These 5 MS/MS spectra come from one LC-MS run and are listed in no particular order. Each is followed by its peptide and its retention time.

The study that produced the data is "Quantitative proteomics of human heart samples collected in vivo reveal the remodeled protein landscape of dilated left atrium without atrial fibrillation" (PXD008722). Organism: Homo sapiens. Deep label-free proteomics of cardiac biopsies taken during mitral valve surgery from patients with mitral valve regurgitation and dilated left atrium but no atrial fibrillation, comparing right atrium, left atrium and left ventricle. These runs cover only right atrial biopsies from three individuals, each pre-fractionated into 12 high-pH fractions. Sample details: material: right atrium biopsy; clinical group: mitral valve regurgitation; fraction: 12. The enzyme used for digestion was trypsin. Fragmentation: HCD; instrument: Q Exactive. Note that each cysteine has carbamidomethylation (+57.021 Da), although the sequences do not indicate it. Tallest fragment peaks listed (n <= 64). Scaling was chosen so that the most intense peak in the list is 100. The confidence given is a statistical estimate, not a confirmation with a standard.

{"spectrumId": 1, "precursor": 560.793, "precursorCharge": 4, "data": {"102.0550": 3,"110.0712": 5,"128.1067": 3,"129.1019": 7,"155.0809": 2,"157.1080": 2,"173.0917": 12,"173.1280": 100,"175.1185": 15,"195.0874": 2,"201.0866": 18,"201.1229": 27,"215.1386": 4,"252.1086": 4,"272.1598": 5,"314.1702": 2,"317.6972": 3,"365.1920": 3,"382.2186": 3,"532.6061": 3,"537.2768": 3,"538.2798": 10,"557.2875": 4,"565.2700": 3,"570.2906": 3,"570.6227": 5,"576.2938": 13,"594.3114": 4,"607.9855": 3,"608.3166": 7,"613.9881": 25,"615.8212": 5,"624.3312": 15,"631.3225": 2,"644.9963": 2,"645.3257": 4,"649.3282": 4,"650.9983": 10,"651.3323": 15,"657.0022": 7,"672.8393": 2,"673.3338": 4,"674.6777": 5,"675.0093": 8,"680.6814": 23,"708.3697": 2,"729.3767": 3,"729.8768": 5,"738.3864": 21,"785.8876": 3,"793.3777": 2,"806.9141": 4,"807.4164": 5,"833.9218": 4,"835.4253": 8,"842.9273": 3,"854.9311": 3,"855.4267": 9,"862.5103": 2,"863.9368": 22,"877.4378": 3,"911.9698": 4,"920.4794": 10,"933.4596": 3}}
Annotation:
  175.1185 y1 +R
  317.6972 y4++ +FRR
  382.2186 y5++ +E
  624.3312 y9++
  738.3864 y11++ +LD
  806.9141 y12++ +H
  538.2798 y12+++
  835.4253 y13++ +G
  557.2875 y13+++
  863.9368 y14++ +G
  576.2938 y14+++
  920.4794 y15++ +L
  613.9881 y15+++
  657.0022 y16+++ +E
  680.6814 y17+++ +A
  201.1229 b2 +SL
  272.1598 b3 +A
  157.1080 y1-H2O
  615.8212 y9-NH3++
  672.8393 y10-H2O++
  673.3338 y10-NH3++
  729.3767 y11-H2O++
  729.8768 y11-NH3++
  854.9311 y14-H2O++
  855.4267 y14-NH3++
  911.9698 y15-NH3++
  173.1280 a2
  173.0917 internal AE-CO
  195.0874 internal GH
  201.0866 internal AE
  252.1086 internal GGH
  314.1702 internal LAE
  365.1920 internal LGGH
  102.0550 imm. E
  110.0712 imm. H
  807.4164 y12++ iso1
Suggested sequence: SLAELGGHLDQQVEEFRRR (confidence 99%)
tR = 43.5 min

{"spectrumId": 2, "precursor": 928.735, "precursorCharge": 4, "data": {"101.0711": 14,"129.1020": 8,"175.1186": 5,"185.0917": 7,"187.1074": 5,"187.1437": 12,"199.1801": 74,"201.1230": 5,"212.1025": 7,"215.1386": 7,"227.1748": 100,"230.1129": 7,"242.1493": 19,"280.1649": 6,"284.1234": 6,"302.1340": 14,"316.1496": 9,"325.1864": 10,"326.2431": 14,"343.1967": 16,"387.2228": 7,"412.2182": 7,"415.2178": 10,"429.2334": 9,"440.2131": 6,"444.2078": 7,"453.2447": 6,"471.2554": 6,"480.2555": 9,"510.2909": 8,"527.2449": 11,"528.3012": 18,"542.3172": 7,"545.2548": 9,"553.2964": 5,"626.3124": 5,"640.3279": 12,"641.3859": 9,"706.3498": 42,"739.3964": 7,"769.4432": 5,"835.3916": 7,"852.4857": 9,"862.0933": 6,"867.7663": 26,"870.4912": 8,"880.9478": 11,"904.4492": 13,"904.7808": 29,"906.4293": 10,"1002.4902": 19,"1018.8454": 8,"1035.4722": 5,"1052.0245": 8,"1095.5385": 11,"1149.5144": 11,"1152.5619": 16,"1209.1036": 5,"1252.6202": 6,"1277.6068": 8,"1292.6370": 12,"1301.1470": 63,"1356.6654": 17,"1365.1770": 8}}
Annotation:
  175.1186 y1 +R
  480.2555 y4 +FAS
  706.3498 y6 +PE
  835.3916 y7 +E
  906.4293 y8 +A
  1035.4722 y9 +E
  1149.5144 y10 +N
  1277.6068 y11 +K
  880.9478 y16++
  1002.4902 y18++ +NE
  1052.0245 y19++ +V
  1095.5385 y20++ +S
  1152.5619 y21++ +N
  1209.1036 y22++ +L
  1252.6202 y23++ +S
  1301.1470 y24++ +P
  867.7663 y24+++
  1365.1770 y25++ +Q
  227.1748 b2 +LL
  326.2431 b3 +V
  528.3012 b5 +SD
  641.3859 b6 +I
  769.4432 b7 +Q
  870.4912 b8 +T
  1292.6370 y24-NH3++
  1356.6654 y25-NH3++
  510.2909 b5-H2O
  852.4857 b8-H2O
  199.1801 a2
  185.0917 internal PS
  187.1074 internal VS
  187.1437 internal TI-CO
  201.1230 internal SL
  212.1025 internal QT-H2O
  215.1386 internal TI
  230.1129 internal QT
  242.1493 internal IQ
  284.1234 internal VSD-H2O
  302.1340 internal VSD
  316.1496 internal SDI
  325.1864 internal IQT-H2O
  343.1967 internal IQT
  412.2182 internal PSLN
  415.2178 internal LVSD
  444.2078 internal SDIQ
  471.2554 internal QTIQ
  101.0711 imm. Q
Suggested sequence: LLVSDIQTIQPSLNSVNEGGQKIKNEAEPEFASR (confidence 99%)
tR = 52.3 min

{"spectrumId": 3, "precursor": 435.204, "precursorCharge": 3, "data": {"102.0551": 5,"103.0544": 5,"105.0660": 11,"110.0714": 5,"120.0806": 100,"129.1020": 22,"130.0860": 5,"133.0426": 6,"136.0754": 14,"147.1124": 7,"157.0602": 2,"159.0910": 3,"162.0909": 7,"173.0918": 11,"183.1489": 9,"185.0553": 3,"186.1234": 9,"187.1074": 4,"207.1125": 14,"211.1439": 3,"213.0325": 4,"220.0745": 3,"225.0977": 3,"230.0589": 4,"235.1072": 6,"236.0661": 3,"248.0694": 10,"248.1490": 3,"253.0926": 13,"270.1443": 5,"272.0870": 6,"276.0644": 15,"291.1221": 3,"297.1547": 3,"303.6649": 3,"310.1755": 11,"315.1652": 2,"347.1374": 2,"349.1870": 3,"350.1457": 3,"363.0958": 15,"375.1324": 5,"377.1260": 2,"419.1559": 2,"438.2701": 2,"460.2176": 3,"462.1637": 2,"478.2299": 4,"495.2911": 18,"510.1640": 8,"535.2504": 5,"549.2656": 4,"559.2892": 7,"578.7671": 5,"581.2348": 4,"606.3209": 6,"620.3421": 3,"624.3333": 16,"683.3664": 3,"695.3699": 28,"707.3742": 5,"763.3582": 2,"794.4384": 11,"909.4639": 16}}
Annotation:
  147.1124 y1 +K
  310.1755 y2 +Y
  438.2701 y3 +K
  495.2911 y4 +G
  248.1490 y4++
  624.3333 y5 +E
  695.3699 y6 +A
  794.4384 y7 +V
  909.4639 y8 +D
  535.2504 y9++ +C
  578.7671 y10++ +S
  235.1072 b2 +FS
  510.1640 b4 +CD
  129.1020 y1-H2O
  130.0860 y1-NH3
  606.3209 y5-H2O
  303.6649 y5-H2O++
  377.1260 b3-H2O
  207.1125 a2
  186.1234 internal GK
  220.0745 internal SC-CO
  230.0589 internal SC-H2O
  248.0694 internal SC
  276.0644 internal CD
  297.1547 internal EGK-H2O
  315.1652 internal EGK
  349.1870 internal GKY
  363.0958 internal SCD
  375.1324 internal CDV
  462.1637 internal SCDV
  478.2299 internal EGKY
  102.0551 imm. E
  120.0806 imm. F
  133.0426 imm. C(cam)
  136.0754 imm. Y
Suggested sequence: FSCDVAEGKYK (confidence 99%)
tR = 20.2 min

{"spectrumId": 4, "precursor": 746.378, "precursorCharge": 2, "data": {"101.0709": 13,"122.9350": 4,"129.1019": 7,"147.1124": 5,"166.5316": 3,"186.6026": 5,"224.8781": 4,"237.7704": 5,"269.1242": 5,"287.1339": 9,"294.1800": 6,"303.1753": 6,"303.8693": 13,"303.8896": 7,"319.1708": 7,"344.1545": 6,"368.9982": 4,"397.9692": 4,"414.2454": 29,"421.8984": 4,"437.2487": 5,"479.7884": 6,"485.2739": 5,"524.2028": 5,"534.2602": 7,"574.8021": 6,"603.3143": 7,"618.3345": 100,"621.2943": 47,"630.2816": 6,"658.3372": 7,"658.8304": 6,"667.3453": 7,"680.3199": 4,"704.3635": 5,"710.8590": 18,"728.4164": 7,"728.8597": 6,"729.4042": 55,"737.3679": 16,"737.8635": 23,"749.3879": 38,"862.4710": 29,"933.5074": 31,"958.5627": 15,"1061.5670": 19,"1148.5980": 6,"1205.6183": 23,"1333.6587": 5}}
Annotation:
  319.1708 y3 +GSR
  534.2602 y5 +SQ
  621.2943 y6 +S
  749.3879 y7 +K
  862.4710 y8 +L
  933.5074 y9 +A
  1061.5670 y10 +Q
  1148.5980 y11 +S
  574.8021 y11++
  1205.6183 y12 +G
  603.3143 y12++
  667.3453 y13++ +Q
  710.8590 y14++ +S
  287.1339 b3 +ASQ
  344.1545 b4 +G
  630.2816 b7 +SQA
  658.3372 y13-H2O++
  658.8304 y13-NH3++
  269.1242 b3-H2O
  737.3679 p-H2O++
  737.8635 p-NH3++
  101.0709 imm. Q
Suggested sequence: ASQGSQALKSSQGSR (confidence 99%)
tR = 7.4 min

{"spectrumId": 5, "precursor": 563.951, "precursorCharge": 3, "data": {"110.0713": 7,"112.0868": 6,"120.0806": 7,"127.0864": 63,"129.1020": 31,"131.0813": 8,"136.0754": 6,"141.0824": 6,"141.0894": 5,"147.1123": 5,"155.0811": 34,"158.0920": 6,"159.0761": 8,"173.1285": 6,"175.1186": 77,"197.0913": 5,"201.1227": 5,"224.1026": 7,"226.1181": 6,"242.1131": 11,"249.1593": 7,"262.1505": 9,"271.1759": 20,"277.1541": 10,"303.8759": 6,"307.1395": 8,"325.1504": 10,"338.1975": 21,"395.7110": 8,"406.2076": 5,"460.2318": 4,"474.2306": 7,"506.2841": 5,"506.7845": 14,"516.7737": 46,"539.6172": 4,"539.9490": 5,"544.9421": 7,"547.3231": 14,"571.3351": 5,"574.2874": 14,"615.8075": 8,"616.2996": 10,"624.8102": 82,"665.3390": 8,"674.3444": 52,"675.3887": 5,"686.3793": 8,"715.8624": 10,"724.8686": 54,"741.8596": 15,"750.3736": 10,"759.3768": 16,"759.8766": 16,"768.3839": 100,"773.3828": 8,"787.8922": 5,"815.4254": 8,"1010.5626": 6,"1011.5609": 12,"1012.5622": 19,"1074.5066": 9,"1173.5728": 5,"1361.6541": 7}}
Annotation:
  175.1186 y1 +R
  675.3887 y5
  338.1975 y5++
  395.7110 y6++ +D
  460.2318 y7++ +E
  516.7737 y8++ +L
  574.2874 y9++ +D
  624.8102 y10++ +T
  674.3444 y11++ +V
  724.8686 y12++ +T
  768.3839 y13++ +S
  544.9421 y14+++ +P
  155.0811 b2 +GP
  242.1131 b3 +S
  158.0920 y1-NH3
  773.3828 y6-NH3
  615.8075 y10-H2O++
  616.2996 y10-NH3++
  665.3390 y11-H2O++
  715.8624 y12-H2O++
  759.3768 y13-H2O++
  759.8766 y13-NH3++
  224.1026 b3-H2O
  325.1504 b4-H2O
  127.0864 a2
  173.1285 internal TV-CO
  201.1227 internal TV
  112.0868 imm. R-NH3
Suggested sequence: GPSTVTDLEDTKRDR (confidence 99%)
tR = 18.2 min